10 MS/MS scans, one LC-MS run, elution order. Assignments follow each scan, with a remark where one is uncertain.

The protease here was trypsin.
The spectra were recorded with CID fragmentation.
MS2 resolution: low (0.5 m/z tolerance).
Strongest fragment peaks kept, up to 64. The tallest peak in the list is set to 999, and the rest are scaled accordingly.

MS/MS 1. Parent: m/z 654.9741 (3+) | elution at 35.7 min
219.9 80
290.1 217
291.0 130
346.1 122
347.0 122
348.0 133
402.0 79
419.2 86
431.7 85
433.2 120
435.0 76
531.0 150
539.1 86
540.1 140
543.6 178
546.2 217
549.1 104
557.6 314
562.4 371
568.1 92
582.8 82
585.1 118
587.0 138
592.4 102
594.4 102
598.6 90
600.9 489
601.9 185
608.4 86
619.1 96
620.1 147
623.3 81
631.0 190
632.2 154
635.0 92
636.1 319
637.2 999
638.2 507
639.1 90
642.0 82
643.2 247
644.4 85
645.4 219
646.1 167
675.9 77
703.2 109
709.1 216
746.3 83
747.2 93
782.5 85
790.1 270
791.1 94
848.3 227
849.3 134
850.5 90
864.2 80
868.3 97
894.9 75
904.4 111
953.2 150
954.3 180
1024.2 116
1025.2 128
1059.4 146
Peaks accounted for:
y3 +EER: 433.2
y4 +L: 546.2
y5 +V: 645.4
y13++: 746.3
y15++ +DE: 868.3
y17++ +LG: 953.2
b14++: 709.1
b17++ +LEE: 894.9
Peptide call: GLGDEDGSNPFTQVLEER
ID confidence: doubtful, 25%
Also possible: RPDYDGGSPNLSYHVER at M+1 (doubtful, 10%)

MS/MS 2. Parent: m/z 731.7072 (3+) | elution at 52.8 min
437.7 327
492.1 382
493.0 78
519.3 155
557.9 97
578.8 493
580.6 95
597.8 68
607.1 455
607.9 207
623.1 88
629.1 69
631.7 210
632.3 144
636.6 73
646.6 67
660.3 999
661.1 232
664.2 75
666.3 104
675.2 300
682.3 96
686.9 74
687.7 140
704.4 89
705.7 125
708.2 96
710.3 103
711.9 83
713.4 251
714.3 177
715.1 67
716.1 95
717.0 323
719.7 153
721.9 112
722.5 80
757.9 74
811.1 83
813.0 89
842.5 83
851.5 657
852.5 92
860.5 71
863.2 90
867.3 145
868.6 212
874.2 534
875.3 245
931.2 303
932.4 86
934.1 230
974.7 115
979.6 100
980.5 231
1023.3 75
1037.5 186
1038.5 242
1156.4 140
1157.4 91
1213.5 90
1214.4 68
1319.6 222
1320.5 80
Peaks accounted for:
y4: 492.1
y5 +D: 607.1
y8 +PP(+15.99)G: 874.2
y8++: 437.7
y9 +G: 931.2
y11 +PQ: 1156.4
y11++: 578.8
y12 +G: 1213.5
y19++: 934.1
b9: 867.3
b10 +I: 980.5
b11 +G: 1037.5
b11++: 519.3
b13++ +PQ: 631.7
b14 +G: 1319.6
b14++: 660.3
b18++: 851.5
b18-H2O++: 842.5
a8: 710.3
y4 isotope: 493.0
y8 isotope: 875.3
y9 isotope: 932.4
y11 isotope: 1157.4
y12 isotope: 1214.4
b14 isotope: 1320.5
Peptide call: RGLP(+15.99)GALGEIGPQGPP(+15.99)GDP(+15.99)GFR
ID confidence: tentative, 60%
Also possible: RGLP(+15.99)GALGEIGPQGP(+15.99)PGDP(+15.99)GFR (doubtful, 10%)
Positional isomers that this scan does not fully resolve.

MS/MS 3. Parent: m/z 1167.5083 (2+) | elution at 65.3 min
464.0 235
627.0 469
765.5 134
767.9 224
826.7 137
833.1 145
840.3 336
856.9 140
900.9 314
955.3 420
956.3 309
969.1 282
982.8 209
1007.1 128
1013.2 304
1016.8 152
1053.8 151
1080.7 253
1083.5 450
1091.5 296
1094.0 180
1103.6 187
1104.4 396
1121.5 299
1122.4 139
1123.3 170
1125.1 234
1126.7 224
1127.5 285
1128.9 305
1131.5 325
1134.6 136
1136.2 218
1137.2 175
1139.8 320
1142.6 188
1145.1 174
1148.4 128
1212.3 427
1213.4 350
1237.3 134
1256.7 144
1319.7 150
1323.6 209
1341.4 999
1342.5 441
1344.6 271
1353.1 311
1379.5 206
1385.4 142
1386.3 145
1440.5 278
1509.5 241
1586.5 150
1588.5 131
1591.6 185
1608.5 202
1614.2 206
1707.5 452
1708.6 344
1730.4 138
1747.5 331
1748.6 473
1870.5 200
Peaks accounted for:
y3 +C(+57.02)ER: 464.0
y4 +Y: 627.0
y6 +NV: 840.3
y7 +N(+0.98): 955.3
y8 +Q: 1083.5
y9 +E: 1212.3
y10 +E: 1341.4
y11 +V: 1440.5
y13 +C(+57.02)F: 1747.5
y16++ +ADV: 1016.8
b12: 1379.5
b14 +N(+0.98)N: 1608.5
b15 +V: 1707.5
b16 +Y: 1870.5
b10-H2O: 1104.4
b14-NH3: 1591.6
y7 isotope: 956.3
y9 isotope: 1213.4
y10 isotope: 1342.5
b15 isotope: 1708.6
Peptide call: TSLADVC(+57.02)FVEEQN(+0.98)NVYC(+57.02)ER
ID confidence: leaning, 80%
Also possible: TSLADVC(+57.02)FVEEQNN(+0.98)VYC(+57.02)ER (doubtful, 15%)
Positional isomers that this scan does not fully resolve.

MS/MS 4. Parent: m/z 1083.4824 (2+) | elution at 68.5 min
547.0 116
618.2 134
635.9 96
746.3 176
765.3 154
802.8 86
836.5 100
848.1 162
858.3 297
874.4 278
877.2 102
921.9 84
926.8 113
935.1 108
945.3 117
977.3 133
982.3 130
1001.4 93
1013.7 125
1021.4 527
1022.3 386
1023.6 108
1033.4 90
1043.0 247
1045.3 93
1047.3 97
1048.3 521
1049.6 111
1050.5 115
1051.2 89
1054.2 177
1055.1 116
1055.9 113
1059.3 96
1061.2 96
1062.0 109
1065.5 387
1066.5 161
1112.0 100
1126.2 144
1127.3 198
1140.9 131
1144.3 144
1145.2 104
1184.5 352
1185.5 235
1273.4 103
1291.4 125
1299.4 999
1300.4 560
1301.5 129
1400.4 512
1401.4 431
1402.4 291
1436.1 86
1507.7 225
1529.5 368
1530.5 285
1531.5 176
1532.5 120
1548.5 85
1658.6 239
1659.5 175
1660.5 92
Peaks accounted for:
y5: 547.0
y6 +A: 618.2
y7 +Q: 746.3
y8 +Q: 874.4
y9 +F: 1021.4
y10 +Y: 1184.5
y11 +N(+0.98): 1299.4
y12 +T: 1400.4
y14 +EE: 1658.6
y17++ +DDI: 1001.4
b9: 1144.3
b10 +F: 1291.4
b7-H2O: 848.1
b9-H2O: 1126.2
b9-NH3: 1127.3
b10-H2O: 1273.4
b6 or y13++: 765.3
y13 or b12-H2O: 1529.5
y9 isotope: 1022.3
b9 isotope: 1145.2
y10 isotope: 1185.5
y11 isotope: 1300.4
y12 isotope: 1401.4
y14 isotope: 1659.5
Peptide call: YDDIEETN(+0.98)YFQQASELAK at M+1
ID confidence: fairly confident, 90%
Stretches of unproven order: D2-I4, S14-K18

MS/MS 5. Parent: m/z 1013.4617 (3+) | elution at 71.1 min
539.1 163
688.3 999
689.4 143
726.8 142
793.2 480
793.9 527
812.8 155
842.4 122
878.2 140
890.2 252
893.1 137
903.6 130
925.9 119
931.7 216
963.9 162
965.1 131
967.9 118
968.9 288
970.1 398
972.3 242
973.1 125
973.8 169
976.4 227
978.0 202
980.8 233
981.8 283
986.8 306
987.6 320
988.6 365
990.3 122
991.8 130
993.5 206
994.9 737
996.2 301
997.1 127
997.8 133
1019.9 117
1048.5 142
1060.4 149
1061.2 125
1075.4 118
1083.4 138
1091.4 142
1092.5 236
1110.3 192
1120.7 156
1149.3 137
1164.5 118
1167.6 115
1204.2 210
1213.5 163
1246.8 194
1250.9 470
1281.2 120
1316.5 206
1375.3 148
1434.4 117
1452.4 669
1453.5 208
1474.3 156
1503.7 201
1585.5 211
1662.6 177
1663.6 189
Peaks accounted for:
y9: 1092.5
y10 +G: 1149.3
y12++ +PE: 688.3
y14 +PI: 1585.5
y14++: 793.2
y17++ +YNV: 981.8
b12: 1452.4
b14 +PI: 1662.6
b17++ +PEG: 973.8
y9-NH3: 1075.4
b12-H2O: 1434.4
y12 or b24++: 1375.3
b12 isotope: 1453.5
b14 isotope: 1663.6
Peptide call: LLNQEEGEYYNVPIPEGDEEGNMELR at M+1
ID confidence: tentative, 55%

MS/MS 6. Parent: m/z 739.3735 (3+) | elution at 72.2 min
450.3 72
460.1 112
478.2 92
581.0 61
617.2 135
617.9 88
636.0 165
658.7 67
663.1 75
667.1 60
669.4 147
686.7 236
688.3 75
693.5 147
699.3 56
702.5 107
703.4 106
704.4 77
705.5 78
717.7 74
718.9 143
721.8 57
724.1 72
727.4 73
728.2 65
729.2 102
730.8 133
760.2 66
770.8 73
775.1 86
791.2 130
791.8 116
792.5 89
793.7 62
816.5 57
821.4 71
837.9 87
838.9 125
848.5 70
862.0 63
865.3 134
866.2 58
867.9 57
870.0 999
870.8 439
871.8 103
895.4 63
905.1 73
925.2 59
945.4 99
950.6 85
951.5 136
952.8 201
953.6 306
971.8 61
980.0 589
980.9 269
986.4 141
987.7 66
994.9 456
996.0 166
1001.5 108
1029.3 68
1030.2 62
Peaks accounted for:
y7: 727.4
y16++: 821.4
y17++ +P: 870.0
y18++ +Y: 951.5
y19++ +G: 980.0
b5: 478.2
b8 +PQL: 816.5
b19++: 950.6
Peptide call: TGVGYPQLSAVIECADSAHGLK
ID confidence: fairly confident, 90%
Stretches of unproven order: T1-V3, Q7-L8, S9-A15, D16-H19, G20-K22

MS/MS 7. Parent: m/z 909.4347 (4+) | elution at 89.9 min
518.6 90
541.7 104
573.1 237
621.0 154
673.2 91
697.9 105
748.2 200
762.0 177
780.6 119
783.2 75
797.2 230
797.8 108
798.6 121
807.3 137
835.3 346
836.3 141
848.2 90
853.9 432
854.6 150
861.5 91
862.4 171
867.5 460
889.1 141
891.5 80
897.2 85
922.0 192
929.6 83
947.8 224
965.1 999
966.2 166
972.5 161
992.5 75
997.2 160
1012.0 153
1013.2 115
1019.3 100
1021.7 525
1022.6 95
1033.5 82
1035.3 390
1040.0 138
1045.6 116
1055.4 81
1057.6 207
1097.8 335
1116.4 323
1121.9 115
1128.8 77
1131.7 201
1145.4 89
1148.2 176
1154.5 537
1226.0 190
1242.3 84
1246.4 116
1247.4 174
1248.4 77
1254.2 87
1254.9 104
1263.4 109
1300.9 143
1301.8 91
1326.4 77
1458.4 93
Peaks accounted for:
y5: 573.1
y7 +DF: 835.3
y17++: 965.1
y23++: 1300.9
y23+++: 867.5
y27+++: 1040.0
b8: 1035.3
b10 +PM: 1263.4
b11++ +M: 697.9
b12++ +Q: 762.0
b13++ +A: 797.2
b14++ +I: 853.9
b15++ +S: 897.2
b17++ +NN(+0.98): 1012.0
b21++: 1226.0
b22++ +G: 1254.9
b25++ +YED: 1458.4
b25+++: 972.5
b28+++ +FVE: 1097.8
b29+++ +G: 1116.4
b30+++ +L: 1154.5
y18++ or b26+++: 1021.7
y7 isotope: 836.3
Peptide call: KIEFEQFLPMMQAISNN(+0.98)KDQGGYEDFVEGLR
ID confidence: tentative, 40%
Also possible: KIEFEQFLPMMQAISN(+0.98)NKDQGGYEDFVEGLR (doubtful, 25%); KIEFEQFLPMMQAISNNKDQ(+0.98)GGYEDFVEGLR (doubtful, 25%)
Positional isomers that this scan does not fully resolve.

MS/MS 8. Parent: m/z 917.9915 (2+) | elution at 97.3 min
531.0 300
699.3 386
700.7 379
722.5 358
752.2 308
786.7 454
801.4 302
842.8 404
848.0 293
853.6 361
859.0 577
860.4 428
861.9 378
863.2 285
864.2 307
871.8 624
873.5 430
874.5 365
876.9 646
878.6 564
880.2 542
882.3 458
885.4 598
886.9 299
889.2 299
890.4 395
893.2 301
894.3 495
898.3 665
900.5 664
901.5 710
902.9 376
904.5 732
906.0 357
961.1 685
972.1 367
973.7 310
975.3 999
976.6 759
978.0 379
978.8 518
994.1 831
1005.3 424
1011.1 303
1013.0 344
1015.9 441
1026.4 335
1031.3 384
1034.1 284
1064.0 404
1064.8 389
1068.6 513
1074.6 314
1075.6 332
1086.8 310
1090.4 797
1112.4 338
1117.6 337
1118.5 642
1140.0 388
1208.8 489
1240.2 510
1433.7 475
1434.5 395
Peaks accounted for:
y6: 699.3
y10: 1117.6
b13: 1433.7
b13 isotope: 1434.5
Peptide call: FLSQIESDCLALLQVR
ID confidence: doubtful, 30%

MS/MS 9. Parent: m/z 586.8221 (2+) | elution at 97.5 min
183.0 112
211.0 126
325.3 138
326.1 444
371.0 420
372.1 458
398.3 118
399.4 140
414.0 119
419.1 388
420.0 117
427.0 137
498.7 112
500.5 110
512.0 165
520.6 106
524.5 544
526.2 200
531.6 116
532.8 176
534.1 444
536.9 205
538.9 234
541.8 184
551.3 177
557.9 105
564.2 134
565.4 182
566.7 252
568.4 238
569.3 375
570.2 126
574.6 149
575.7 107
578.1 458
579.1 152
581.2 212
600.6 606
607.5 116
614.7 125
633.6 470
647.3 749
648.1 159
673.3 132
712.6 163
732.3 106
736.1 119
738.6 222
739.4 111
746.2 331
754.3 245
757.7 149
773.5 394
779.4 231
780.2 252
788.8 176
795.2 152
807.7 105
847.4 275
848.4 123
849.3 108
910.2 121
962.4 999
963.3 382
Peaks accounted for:
y3 +MLR: 419.1
y4 +D: 534.1
y5 +L: 647.3
y6 +V: 746.2
y7 +T: 847.4
y8 +D: 962.4
b2 +PL: 211.0
b3 +D: 326.1
b4 +T: 427.0
b5 +V: 526.2
b7 +LD: 754.3
a2: 183.0
parent-H2O++: 578.1
y3 isotope: 420.0
y5 isotope: 648.1
y7 isotope: 848.4
y8 isotope: 963.3
Peptide call: PLDTVLDMLR
ID confidence: confident, 99%
Stretches of unproven order: P1-L2, M8-R10

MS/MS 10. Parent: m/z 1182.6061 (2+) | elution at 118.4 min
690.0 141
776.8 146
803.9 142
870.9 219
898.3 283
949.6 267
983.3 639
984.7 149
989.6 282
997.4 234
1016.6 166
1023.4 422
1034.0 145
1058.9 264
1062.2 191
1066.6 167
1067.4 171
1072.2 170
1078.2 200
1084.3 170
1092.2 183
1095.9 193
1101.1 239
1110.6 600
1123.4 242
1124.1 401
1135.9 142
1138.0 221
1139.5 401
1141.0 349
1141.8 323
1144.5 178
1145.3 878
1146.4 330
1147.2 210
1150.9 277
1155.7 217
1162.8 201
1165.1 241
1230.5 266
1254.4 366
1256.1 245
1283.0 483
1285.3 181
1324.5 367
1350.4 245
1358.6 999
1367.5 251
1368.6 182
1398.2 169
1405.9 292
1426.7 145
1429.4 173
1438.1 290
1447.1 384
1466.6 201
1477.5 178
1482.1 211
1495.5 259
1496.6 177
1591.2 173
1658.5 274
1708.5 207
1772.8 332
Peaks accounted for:
y8: 983.3
y10 +GV: 1139.5
y11 +D: 1254.4
y12 +I: 1367.5
y13 +V: 1466.6
b8: 898.3
b9 +V: 997.4
b10 +I: 1110.6
b14: 1495.5
b15 +Y: 1658.5
y12-NH3: 1350.4
y12 isotope: 1368.6
b14 isotope: 1496.6
Peptide call: SEVELVQIVIDGVNYLVDCEK
ID confidence: tentative, 50%